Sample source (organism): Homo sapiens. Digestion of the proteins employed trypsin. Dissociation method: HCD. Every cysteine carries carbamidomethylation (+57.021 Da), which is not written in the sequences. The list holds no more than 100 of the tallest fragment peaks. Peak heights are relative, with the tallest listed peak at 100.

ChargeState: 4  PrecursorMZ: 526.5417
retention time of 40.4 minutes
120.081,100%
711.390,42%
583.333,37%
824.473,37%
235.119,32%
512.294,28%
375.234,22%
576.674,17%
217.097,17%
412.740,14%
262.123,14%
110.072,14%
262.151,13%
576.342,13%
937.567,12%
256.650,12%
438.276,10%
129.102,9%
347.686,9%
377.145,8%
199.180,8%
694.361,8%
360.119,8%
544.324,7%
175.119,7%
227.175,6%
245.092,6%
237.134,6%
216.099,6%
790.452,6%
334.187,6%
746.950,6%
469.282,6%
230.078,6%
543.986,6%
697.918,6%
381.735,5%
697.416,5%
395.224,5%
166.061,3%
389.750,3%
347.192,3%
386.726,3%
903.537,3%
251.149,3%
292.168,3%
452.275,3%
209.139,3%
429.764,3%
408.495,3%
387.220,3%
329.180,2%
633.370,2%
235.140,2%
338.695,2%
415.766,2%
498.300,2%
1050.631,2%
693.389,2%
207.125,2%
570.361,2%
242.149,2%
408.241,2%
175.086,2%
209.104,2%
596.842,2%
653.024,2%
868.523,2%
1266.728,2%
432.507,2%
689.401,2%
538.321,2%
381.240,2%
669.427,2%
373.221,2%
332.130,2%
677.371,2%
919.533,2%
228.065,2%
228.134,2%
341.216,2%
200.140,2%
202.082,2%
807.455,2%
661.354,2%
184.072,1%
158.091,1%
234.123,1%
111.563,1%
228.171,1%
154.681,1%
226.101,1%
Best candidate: FNDPHVKTNLLLQAHLSR
Confidence: high
Alternatives: none in contention
Mods: none | Calculated monoisotopic mass: 2102.1385 Da | Error: -0.4 ppm | Explained intensity: 81% | Bond coverage: 14 of 17 | Observed mass: 2102.138 Da
What each peak is:
110.072	imm. H
120.081	imm. F
158.091	y1-NH3
175.119	y1
199.180	int. LL-CO
200.140	int. NL-CO
202.082	int. ND-CO
207.125	int. PH-CO
209.104	int. AH
209.139	int. HV-CO
216.099	int. TN
227.175	int. LL
228.134	int. NL
228.171	int. VK
230.078	int. ND
234.123	a2
235.119	int. PH
237.134	int. HV
242.149	int. LQ
245.092	b2-NH3
251.149	int. HL
256.650	y4^2
262.151	y2
292.168	y5^2
329.180	int. TNL
334.187	int. PHV
341.216	int. NLL
347.192	y6-H2O^2
347.686	y6-NH3^2
360.119	b3-NH3
375.234	y3
377.145	b3
412.740	y7^2
432.507	y15^4
469.282	y8^2
498.300	y13^3
512.294	y4
543.986	y14^3
544.324	y14^3+i
576.342	y15^3
576.674	y15^3+i
583.333	y5
633.370	y11^2
677.371	int. PHVKTN
694.361	y6-NH3
697.416	y12^2
697.918	y12^2+i
711.390	y6
746.950	y13^2
807.455	y7-NH3
824.473	y7
937.567	y8
1050.631	y9